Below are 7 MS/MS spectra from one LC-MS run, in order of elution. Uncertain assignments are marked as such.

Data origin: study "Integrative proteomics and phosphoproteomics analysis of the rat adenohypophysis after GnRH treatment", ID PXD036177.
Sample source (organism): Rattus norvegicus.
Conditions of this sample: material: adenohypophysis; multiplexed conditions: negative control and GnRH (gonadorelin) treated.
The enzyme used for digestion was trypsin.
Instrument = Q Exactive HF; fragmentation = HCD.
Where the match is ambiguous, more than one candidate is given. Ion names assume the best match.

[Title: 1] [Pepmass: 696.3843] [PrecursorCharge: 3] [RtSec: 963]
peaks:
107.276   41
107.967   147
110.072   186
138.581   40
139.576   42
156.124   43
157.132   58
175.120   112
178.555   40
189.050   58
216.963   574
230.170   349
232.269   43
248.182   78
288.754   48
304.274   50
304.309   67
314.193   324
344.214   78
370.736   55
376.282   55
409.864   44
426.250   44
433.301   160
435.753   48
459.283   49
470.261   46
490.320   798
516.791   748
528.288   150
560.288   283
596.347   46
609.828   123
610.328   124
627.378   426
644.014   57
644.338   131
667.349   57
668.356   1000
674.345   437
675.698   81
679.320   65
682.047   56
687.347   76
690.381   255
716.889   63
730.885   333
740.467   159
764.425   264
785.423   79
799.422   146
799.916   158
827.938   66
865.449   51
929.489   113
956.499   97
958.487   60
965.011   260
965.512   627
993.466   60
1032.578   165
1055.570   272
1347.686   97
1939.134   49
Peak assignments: [(110.072, "H immonium"), (230.170, "intact tag"), (314.193, "y4²⁺"), (344.214, "b1"), (370.736, "y5²⁺"), (376.282, "y1"), (426.250, "y6-H2O²⁺"), (433.301, "y2"), (459.283, "b4²⁺"), (490.320, "y3"), (516.791, "b5²⁺"), (528.288, "y8²⁺"), (560.288, "b3"), (609.828, "b7²⁺"), (610.328, "b7²⁺ iso1"), (627.378, "y4"), (674.345, "b8²⁺"), (690.381, "p-H2O³⁺"), (730.885, "b9²⁺"), (740.467, "y5"), (764.425, "y10²⁺"), (799.422, "b10²⁺"), (827.938, "b11²⁺"), (1032.578, "b5"), (1055.570, "y8"), (1347.686, "b8")]
Best hit: [TMT6plex]-NTDK[TMT6plex]N[Deamidated]GEELHGGK[TMT6plex]
Estimated confidence: very strong, 99%
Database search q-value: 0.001 | Protein match: Vacuolar protein sorting-associated protein 35 (Vps35, A0A8I6AI89) | Residues the ladder does not order: T2-D3, G6-E7

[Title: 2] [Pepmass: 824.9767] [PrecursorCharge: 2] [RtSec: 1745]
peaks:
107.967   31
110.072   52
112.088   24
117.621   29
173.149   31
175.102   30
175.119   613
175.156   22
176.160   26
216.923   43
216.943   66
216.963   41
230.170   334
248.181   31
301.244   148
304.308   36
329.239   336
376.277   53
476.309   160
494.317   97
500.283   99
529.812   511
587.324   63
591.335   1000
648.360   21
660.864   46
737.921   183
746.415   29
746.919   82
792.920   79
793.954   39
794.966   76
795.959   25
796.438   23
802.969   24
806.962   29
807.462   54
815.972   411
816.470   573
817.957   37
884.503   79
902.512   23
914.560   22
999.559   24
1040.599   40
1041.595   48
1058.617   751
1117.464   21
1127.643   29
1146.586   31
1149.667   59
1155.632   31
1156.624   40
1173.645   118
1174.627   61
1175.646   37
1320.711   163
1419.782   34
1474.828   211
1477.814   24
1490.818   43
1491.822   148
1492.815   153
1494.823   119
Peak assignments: [(112.088, "R-NH3 immonium"), (175.119, "y1"), (230.170, "intact tag"), (301.244, "a1"), (329.239, "b1"), (476.309, "b2"), (500.283, "y4"), (529.812, "y8²⁺"), (587.324, "y9²⁺"), (591.335, "b3"), (648.360, "b4"), (660.864, "y10²⁺"), (737.921, "b10²⁺"), (815.972, "p-H2O²⁺"), (816.470, "p-NH3²⁺"), (914.560, "y6"), (1040.599, "y8-H2O"), (1041.595, "y8-NH3"), (1058.617, "y8"), (1149.667, "b7"), (1155.632, "y9-H2O"), (1156.624, "y9-NH3"), (1173.645, "y9"), (1320.711, "y10"), (1474.828, "b10")]
Best hit: [TMT6plex]-VFN[Deamidated]GSGK[TMT6plex]PIDR
Estimated confidence: very strong, 99%
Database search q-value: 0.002 | Protein match: V-type proton ATPase subunit B, brain isoform (Atp6v1b2, P62815) | Residues the ladder does not order: G6-K7, P8-D10

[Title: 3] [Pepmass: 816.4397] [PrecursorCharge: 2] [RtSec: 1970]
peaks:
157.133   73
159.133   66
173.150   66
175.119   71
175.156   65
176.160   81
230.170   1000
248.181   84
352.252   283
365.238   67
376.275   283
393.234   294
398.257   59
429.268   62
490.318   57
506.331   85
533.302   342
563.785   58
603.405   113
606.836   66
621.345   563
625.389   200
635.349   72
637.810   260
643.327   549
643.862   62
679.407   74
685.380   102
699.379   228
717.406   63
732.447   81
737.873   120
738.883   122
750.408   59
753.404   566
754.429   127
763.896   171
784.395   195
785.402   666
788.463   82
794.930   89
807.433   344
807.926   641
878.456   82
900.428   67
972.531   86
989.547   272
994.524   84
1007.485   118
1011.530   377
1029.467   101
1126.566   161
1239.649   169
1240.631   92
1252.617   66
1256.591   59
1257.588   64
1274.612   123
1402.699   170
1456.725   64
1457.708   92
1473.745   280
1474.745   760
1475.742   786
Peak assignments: [(230.170, "intact tag"), (365.238, "a1"), (376.275, "y1"), (393.234, "b1"), (490.318, "y2"), (563.785, "y7²⁺"), (603.405, "y3"), (621.345, "b3"), (754.429, "y4"), (807.433, "p-H2O²⁺"), (807.926, "p-NH3²⁺"), (878.456, "b5"), (1011.530, "y6"), (1029.467, "b6"), (1126.566, "y7"), (1239.649, "y8"), (1256.591, "b8"), (1257.588, "b8 iso1")]
Best hit: [TMT6plex]-YIDQEELNK[TMT6plex] with a sodium ion in place of a proton (+21.982 Da); the site is not settled
Estimated confidence: strong, 90%

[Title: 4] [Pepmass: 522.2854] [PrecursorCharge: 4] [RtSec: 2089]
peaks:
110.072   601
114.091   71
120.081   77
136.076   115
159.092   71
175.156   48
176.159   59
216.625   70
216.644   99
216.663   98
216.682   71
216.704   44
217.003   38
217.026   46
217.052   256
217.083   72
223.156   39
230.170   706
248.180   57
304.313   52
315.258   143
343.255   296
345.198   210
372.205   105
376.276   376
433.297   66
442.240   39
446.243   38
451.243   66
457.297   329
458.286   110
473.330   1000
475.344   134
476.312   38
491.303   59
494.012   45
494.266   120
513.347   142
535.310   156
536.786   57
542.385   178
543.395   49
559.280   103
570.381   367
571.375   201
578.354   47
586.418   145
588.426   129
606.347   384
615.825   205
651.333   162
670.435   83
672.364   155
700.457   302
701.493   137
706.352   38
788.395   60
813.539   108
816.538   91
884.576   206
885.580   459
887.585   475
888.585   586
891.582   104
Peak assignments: [(110.072, "H immonium"), (114.091, "y1-H2O"), (120.081, "F immonium"), (230.170, "intact tag"), (372.205, "b5²⁺"), (442.240, "y5-H2O²⁺"), (451.243, "y5²⁺"), (494.266, "y10³⁺"), (535.310, "b3"), (536.786, "b8²⁺"), (578.354, "a4"), (606.347, "b4"), (615.825, "y8²⁺"), (672.364, "y9²⁺")]
Best hit: [TMT6plex]-GTFAHLSELHC[Carbamidomethyl]DK[TMT6plex]L
Estimated confidence: weak, 45%

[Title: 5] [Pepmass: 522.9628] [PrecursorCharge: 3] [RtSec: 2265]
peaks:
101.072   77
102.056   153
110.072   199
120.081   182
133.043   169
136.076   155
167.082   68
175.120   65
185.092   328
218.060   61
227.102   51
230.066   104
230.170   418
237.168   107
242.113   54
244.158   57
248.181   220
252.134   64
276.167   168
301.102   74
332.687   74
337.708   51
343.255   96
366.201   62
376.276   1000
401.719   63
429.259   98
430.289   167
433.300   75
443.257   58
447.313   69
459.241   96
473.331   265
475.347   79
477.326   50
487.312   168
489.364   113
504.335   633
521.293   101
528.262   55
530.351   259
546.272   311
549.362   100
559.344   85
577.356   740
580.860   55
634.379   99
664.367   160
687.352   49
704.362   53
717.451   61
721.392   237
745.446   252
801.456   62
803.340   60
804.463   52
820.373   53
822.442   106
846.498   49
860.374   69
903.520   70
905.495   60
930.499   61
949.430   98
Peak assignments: [(101.072, "Q immonium"), (120.081, "F immonium"), (133.043, "C(cam) immonium"), (218.060, "int GC[Carbamidomethyl]"), (230.170, "intact tag"), (244.158, "y2-NH3²⁺"), (332.687, "y3²⁺"), (343.255, "b1"), (376.276, "y1"), (430.289, "b2"), (487.312, "y2-NH3"), (504.335, "y2"), (549.362, "a3"), (559.344, "b3-H2O"), (577.356, "b3"), (664.367, "y3"), (704.362, "y4-NH3"), (717.451, "a5"), (721.392, "y4"), (745.446, "b5"), (822.442, "y5"), (846.498, "b6"), (903.520, "b7")]
Best hit: [TMT6plex]-ISFPATGC[Carbamidomethyl]QK[TMT6plex]
Estimated confidence: very strong, 99%
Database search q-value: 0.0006 | Residues the ladder does not order: P4-A5

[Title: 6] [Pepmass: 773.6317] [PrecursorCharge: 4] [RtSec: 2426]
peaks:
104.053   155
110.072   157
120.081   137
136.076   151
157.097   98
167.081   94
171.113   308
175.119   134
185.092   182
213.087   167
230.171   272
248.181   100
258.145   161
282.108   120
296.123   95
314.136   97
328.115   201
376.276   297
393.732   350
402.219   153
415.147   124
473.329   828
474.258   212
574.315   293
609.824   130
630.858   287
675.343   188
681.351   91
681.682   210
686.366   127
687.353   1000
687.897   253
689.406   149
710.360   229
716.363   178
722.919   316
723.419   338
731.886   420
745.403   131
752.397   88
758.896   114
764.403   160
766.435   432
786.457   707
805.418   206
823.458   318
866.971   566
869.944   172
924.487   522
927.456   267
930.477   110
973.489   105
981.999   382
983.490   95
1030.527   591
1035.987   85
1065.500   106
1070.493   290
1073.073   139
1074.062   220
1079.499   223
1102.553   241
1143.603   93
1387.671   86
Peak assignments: [(104.053, "M immonium"), (120.081, "F immonium"), (230.171, "intact tag"), (296.123, "int PSE-H2O"), (314.136, "int PSE"), (376.276, "y1"), (393.732, "y5²⁺"), (473.329, "y2"), (609.824, "b7²⁺"), (675.343, "b8²⁺"), (689.406, "y4"), (731.886, "b9²⁺"), (786.457, "y5"), (805.418, "b10²⁺"), (869.944, "b11²⁺"), (927.456, "b12²⁺"), (1035.987, "b14²⁺"), (1070.493, "b15-H2O²⁺"), (1079.499, "b15²⁺")]
Best hit: [TMT6plex]-DSAQK[TMT6plex]DDMIFEDC[Carbamidomethyl]GSM[Oxidation]PSEPK[TMT6plex] picked at isotope +1
Estimated confidence: strong, 90%
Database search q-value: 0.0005 | Protein match: Sodium/potassium-transporting ATPase subunit beta-1 (Atp1b1, P07340) | Residues the ladder does not order: D1-D7, C13-G14, S18-E19

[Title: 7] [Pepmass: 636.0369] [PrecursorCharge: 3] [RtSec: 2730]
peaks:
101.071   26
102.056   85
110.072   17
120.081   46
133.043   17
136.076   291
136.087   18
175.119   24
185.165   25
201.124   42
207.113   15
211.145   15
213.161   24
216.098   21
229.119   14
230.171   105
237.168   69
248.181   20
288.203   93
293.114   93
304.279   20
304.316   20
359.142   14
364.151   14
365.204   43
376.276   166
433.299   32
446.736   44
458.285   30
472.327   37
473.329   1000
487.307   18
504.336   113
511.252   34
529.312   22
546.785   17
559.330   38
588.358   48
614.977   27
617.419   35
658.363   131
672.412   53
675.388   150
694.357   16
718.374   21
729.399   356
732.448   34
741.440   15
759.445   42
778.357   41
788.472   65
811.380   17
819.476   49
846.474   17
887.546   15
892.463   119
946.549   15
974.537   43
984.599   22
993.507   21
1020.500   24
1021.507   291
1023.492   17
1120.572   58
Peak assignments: [(101.071, "Q immonium"), (102.056, "E immonium"), (230.171, "intact tag"), (376.276, "y1"), (487.307, "y2-NH3"), (504.336, "y2"), (559.330, "b3"), (617.419, "y3"), (672.412, "b4"), (732.448, "y4"), (741.440, "b5-H2O"), (759.445, "b5"), (819.476, "y5"), (846.474, "b6"), (974.537, "b7")]
Best hit: [TMT6plex]-IESLSSQLSN[Deamidated]LQK[TMT6plex]
Estimated confidence: strong, 90%
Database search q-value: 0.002 | Residues the ladder does not order: I1-S3